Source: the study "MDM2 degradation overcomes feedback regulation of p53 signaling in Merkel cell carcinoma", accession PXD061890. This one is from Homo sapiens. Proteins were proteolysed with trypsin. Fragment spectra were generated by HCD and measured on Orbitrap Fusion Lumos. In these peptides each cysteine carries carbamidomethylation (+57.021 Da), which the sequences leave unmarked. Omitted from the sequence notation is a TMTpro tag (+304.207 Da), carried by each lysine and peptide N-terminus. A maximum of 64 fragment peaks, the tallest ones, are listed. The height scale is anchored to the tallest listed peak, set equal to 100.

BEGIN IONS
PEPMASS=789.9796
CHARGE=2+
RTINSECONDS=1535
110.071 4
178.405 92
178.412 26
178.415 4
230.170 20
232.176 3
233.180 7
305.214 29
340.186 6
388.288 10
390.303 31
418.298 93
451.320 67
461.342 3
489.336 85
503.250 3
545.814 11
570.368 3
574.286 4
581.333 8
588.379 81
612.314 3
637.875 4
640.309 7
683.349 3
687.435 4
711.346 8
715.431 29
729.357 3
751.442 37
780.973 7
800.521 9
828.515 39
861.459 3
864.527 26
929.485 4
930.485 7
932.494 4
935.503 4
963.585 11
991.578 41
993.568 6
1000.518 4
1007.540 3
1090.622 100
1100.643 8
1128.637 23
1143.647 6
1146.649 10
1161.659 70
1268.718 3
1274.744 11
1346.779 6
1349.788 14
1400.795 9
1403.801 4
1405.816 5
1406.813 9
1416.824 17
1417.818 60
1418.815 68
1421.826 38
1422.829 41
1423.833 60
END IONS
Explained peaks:
m/z 110.071: imm. H
m/z 305.214: intact tag
m/z 340.186: internal PEL
m/z 390.303: a1+
m/z 418.298: b1+
m/z 451.320: y1+
m/z 461.342: a2+
m/z 489.336: b2+
m/z 503.250: internal PELY
m/z 545.814: y6++
m/z 570.368: y2-H2O+
m/z 581.333: y7++
m/z 588.379: y2+
m/z 640.309: internal PELYH
m/z 687.435: a4+
m/z 715.431: b4+
m/z 751.442: y3+
m/z 780.973: p-H2O++
m/z 800.521: a5+
m/z 828.515: b5+
m/z 864.527: y4+
m/z 963.585: a6+
m/z 991.578: b6+
m/z 993.568: y5+
m/z 1090.622: y6+
m/z 1100.643: a7+
m/z 1128.637: b7+
m/z 1143.647: y7-H2O+
m/z 1161.659: y7+
Matches:
1) IAPELYHK - very strong, 99%
PTMs: only the fixed ones
Chemical formula: C62[13C]14H121N13[15N]4O18
Monoisotopic mass: 1577.9427 Da
Error: +1.3 ppm
Matched intensity: 60%
Source protein: Lysine--tRNA ligase (KARS1, Q15046)
Position in protein: 298-305
Order not fixed by the main ion series: none